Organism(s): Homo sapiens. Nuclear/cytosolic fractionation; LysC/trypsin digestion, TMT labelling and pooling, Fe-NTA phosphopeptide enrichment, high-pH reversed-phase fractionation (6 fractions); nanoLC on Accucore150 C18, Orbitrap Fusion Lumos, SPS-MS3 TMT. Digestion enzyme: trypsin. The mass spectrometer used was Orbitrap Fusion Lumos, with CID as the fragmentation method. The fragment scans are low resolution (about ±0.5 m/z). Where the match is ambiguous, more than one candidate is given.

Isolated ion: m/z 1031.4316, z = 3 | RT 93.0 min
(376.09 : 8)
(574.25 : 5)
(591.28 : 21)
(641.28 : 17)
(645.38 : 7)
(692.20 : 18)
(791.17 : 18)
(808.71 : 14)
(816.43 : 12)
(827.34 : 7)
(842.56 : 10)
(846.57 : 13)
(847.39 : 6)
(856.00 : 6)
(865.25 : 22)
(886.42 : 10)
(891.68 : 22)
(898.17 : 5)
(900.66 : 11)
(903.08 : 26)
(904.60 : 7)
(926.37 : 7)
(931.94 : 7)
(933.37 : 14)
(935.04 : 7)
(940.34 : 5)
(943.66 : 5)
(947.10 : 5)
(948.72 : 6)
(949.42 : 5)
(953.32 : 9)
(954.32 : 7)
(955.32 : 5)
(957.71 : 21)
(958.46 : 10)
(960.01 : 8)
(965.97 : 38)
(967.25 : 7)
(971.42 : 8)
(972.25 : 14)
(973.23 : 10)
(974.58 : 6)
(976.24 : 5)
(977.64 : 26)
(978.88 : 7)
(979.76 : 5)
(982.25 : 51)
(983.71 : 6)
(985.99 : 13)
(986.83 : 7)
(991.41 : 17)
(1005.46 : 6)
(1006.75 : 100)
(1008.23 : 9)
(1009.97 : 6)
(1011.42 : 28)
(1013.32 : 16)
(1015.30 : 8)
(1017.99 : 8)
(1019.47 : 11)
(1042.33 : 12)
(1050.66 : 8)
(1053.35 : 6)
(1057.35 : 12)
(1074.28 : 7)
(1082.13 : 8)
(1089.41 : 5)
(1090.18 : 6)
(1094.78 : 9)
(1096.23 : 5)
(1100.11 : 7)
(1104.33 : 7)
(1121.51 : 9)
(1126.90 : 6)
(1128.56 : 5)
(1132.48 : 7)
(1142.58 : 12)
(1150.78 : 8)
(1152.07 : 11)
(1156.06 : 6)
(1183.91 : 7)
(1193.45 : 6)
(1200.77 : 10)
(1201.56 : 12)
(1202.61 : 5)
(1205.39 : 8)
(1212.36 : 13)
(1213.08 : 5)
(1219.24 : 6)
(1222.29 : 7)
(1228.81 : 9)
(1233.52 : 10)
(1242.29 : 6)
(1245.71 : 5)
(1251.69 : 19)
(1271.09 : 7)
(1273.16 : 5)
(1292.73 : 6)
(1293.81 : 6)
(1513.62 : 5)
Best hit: [TMT6plex]-DNS[Phospho]IS[Phospho]PES[Phospho]DVDTASTISLVTGETER
Est. probability: 0.60
Other contenders: [TMT6plex]-DNS[Phospho]IS[Phospho]PESDVDT[Phospho]ASTISLVTGETER (prob. 0.30)
The site of the modification is ambiguous.
Protein: Centrosomal protein of 170 kDa (CEP170, Q5SW79)
Location: 926-950
Taxon: Homo sapiens
Neutral mass: 3091.273 Da
Ion assignments for the leading candidate: 591.28 is y5+, 641.28 is b4-H3PO4+, 692.20 is y6+, 791.17 is y7+, 816.43 is b12-H3PO4++, 865.25 is b12++, 886.42 is y8-H2O+, 891.68 is b13-H2O++, 900.66 is b13++, 931.94 is y18-H3PO4++, 985.99 is b15-H2O++, 991.41 is y9+, 1042.33 is b16-H2O++, 1094.78 is b17++, 1128.56 is y21-H3PO4++, 1132.48 is b7+, 1142.58 is b18-H2O++, 1152.07 is b19-H3PO4++, 1200.77 is b19++, 1251.69 is b20++, 1292.73 is y12+, 1293.81 is y12+ 13C, 1513.62 is b10+